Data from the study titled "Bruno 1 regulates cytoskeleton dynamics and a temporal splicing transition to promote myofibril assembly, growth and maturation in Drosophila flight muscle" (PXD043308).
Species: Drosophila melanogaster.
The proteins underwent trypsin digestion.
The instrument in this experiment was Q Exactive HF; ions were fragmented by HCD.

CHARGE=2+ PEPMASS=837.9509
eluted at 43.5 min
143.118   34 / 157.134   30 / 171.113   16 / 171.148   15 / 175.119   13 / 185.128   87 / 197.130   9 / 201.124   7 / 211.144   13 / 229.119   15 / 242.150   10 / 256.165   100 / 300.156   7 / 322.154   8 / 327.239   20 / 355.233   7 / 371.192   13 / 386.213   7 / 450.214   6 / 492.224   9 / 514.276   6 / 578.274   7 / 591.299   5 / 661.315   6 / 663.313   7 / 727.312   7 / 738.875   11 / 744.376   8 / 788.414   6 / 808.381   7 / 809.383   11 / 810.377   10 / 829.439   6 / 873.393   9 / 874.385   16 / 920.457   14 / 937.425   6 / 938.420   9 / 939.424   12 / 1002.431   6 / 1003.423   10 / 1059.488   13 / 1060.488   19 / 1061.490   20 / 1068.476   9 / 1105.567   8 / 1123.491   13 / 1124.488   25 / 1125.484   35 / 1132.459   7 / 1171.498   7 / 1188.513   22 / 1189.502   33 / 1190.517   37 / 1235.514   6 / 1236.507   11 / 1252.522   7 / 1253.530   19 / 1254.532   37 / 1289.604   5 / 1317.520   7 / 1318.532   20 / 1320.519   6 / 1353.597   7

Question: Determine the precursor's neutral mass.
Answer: Neutral mass = 2 × (m/z − 1.00728) = 1673.887 Da.

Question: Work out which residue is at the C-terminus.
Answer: Residue: lysine (K).

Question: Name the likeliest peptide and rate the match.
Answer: VVGNSLK[Carbamidomethyl]SLEVSEEK - 90%

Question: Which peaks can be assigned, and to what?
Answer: 256.165 is b3, 171.148 is a2, 920.457 is y8, 738.875 is y13^2+, 492.224 is y4, 1105.567 is y9, 788.414 is y14^2+, 829.439 is precursor-17^2+, 591.299 is y5

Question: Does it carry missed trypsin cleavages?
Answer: None.

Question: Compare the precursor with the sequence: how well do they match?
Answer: Theory gives m/z 837.9491; the error is then +2.2 ppm.